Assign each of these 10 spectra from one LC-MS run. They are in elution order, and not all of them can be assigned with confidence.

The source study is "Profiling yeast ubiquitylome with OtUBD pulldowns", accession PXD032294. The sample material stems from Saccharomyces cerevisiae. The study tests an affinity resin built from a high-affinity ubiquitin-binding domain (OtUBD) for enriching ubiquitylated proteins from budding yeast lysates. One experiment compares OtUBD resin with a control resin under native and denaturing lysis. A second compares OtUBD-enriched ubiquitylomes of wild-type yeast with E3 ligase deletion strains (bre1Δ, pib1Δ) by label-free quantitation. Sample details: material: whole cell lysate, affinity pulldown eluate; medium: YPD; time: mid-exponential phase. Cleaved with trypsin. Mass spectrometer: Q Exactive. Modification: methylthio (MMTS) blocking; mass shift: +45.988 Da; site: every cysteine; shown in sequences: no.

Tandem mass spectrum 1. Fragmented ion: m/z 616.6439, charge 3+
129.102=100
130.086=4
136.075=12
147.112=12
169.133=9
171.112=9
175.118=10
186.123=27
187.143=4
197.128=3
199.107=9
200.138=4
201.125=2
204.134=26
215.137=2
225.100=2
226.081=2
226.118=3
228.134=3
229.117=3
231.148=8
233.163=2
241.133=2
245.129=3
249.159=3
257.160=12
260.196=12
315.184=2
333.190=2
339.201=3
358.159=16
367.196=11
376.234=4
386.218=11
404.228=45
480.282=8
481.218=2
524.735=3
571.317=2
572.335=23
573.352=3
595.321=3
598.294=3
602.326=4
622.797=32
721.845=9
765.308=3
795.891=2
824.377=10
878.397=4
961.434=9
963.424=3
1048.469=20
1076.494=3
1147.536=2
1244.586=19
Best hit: not identified

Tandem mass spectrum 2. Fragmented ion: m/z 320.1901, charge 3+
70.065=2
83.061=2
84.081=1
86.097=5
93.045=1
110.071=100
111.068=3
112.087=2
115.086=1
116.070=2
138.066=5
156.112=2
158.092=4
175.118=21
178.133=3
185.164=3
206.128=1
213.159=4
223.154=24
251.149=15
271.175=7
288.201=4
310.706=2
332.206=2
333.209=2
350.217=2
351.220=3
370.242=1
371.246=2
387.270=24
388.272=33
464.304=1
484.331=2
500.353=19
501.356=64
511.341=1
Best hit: RRTSSPVR
Certainty: 0.55
Other candidates: another sequence or form (0.45)
Labelled peaks: 175.118 y1+ | 371.246 y3+ | 251.149 b4++ | 158.092 y1-NH3+ | 70.065 immonium P | 112.087 immonium R-NH3

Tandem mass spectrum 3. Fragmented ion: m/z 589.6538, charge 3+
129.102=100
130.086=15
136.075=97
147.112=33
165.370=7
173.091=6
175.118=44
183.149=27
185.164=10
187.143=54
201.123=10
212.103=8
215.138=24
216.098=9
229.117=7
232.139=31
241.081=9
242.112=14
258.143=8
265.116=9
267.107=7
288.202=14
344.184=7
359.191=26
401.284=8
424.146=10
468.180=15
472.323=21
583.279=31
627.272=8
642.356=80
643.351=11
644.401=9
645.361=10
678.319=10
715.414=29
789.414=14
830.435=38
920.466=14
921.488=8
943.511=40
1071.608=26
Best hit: QENNPIKIDNEALLR
Certainty: 0.98
Mass error: +4.1 ppm
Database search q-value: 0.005
Labelled peaks: 175.118 y1+ | 288.202 y2+ | 401.284 y3+ | 472.323 y4+ | 715.414 y6+ | 830.435 y7+ | 943.511 y8+ | 1071.608 y9+ | 241.081 b2-NH3+ | 468.180 b4-H2O+ | 678.319 b6-H2O+ | 920.466 b8-NH3+

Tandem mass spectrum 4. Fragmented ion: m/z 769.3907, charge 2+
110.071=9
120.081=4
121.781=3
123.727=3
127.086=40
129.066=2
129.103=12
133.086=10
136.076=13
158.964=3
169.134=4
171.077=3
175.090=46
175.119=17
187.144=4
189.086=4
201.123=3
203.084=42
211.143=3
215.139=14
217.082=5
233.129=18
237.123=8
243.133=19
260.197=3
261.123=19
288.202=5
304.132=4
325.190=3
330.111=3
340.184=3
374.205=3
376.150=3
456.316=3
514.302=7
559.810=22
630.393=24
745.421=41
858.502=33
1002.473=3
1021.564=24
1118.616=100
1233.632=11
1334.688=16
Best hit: no reliable match

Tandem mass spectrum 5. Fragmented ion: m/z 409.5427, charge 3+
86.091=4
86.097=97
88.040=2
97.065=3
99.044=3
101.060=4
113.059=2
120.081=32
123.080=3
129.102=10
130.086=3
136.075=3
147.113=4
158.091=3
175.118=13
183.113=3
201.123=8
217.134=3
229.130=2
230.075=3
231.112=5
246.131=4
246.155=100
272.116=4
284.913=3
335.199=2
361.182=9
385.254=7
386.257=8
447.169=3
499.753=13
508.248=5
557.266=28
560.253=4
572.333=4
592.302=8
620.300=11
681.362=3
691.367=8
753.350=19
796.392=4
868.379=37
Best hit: unassigned

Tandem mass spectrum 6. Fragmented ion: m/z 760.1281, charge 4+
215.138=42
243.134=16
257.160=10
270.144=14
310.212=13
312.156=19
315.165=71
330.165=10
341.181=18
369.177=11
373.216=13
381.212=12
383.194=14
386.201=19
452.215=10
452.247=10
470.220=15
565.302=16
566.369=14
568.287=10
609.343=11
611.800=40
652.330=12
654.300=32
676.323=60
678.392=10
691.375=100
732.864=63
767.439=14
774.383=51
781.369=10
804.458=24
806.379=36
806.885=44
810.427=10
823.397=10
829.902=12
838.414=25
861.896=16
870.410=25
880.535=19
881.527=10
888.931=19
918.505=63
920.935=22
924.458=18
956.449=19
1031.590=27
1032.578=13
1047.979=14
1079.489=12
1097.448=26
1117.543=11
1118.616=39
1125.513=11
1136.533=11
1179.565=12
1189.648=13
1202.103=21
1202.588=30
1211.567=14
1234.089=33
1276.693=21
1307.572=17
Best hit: no reliable match

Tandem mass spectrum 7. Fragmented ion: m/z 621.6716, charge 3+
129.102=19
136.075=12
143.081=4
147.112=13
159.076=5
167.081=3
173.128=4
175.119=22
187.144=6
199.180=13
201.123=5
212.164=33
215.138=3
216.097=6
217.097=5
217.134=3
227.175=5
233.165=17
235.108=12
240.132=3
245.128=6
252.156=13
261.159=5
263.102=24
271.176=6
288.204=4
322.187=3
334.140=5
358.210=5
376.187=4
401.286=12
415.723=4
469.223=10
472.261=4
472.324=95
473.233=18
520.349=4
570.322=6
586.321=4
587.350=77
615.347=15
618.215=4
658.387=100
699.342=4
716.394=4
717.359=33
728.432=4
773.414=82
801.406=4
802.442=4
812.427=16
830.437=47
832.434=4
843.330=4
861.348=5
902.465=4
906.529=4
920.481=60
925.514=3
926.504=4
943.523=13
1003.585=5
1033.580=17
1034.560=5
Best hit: no confident match

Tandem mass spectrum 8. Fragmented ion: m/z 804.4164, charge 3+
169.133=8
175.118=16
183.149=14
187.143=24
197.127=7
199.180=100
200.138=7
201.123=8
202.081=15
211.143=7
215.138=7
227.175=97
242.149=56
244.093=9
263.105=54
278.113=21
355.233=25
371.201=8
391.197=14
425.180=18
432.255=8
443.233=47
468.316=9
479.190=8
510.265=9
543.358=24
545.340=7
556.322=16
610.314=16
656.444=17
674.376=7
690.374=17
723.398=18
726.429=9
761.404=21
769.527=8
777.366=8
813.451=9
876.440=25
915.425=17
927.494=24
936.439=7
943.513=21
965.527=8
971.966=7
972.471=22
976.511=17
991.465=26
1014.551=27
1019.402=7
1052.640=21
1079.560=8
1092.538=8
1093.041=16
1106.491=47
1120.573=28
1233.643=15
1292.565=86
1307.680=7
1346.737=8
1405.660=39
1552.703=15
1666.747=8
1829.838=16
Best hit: no reliable match

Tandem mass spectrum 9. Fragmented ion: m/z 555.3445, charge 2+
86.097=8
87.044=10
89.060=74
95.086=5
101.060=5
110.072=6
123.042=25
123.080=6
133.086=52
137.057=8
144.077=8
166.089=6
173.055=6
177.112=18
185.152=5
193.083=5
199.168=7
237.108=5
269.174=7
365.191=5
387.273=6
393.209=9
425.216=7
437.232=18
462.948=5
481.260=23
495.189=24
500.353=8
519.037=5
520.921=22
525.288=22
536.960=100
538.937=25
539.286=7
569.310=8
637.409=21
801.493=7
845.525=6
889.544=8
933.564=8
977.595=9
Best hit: no peptide assigned

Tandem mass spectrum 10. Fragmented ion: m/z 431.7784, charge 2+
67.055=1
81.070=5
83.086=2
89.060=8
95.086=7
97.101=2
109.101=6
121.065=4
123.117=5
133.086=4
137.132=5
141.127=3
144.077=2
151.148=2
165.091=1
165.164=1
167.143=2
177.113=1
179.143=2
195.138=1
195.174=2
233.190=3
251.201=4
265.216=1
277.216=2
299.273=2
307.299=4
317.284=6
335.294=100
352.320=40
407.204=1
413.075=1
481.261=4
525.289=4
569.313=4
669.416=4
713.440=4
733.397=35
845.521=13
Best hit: unidentified